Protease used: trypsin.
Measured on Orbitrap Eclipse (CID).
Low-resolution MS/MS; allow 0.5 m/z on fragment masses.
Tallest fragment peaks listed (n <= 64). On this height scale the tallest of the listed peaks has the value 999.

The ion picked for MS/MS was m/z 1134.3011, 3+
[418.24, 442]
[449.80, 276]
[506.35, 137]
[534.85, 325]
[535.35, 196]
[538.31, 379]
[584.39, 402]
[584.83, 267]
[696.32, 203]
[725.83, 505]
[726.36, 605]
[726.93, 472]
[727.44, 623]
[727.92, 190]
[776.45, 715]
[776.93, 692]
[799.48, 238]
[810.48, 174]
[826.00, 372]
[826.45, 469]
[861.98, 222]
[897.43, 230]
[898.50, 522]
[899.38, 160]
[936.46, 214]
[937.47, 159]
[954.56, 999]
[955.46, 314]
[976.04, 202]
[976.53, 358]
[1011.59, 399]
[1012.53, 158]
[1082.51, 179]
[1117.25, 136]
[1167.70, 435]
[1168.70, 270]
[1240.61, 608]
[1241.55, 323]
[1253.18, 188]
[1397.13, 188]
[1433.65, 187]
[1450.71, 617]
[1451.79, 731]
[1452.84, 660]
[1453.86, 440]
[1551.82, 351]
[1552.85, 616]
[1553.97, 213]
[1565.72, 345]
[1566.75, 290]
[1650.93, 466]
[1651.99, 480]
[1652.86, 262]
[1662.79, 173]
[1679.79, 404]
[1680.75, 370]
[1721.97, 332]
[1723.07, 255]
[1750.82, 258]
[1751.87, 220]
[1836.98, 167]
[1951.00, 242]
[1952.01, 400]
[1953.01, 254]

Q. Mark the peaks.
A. 538.31 y2 | 696.32 y4 | 810.48 y5 | 897.43 y6 | 954.56 y7 | 1082.51 y8 | 1240.61 y10 | 1450.71 y12 | 725.83 y12++ | 1565.72 y13 | 1679.79 y14 | 1750.82 y15 | 418.24 b1 | 799.48 b6 | 898.50 b7 | 1011.59 b8 | 506.35 b8++ | 1167.70 b10 | 1551.82 b14 | 1650.93 b15 | 826.45 b15++ | 1721.97 b16 | 861.98 b16++ | 1951.00 b18 | 976.53 b18++ | 1253.18 b24++ | 1397.13 b27++ | 936.46 y7-H2O | 1433.65 y12-NH3 | 1662.79 y14-NH3 | 899.38 b7 iso1 | 955.46 y7 iso1 | 1012.53 b8 iso1 | 1168.70 b10 iso1 | 1241.55 y10 iso1 | 1566.75 y13 iso1 | 1651.99 b15 iso1 | 1680.75 y14 iso1 | 1723.07 b16 iso1 | 1751.87 y15 iso1

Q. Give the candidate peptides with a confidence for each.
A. [TMTpro]-LPGGGLVLGVADVVVANDPITGQGSNSASK[TMTpro]
Probability: 0.99
Other possibilities: nothing close

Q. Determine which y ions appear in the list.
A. y2, y4, y5, y6, y7, y8, y10, y12, y13, y14 and y15.

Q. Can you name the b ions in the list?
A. b1, b6, b7, b8, b10, b14, b15, b16, b18, b24 and b27.

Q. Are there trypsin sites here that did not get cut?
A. The peptide contains none.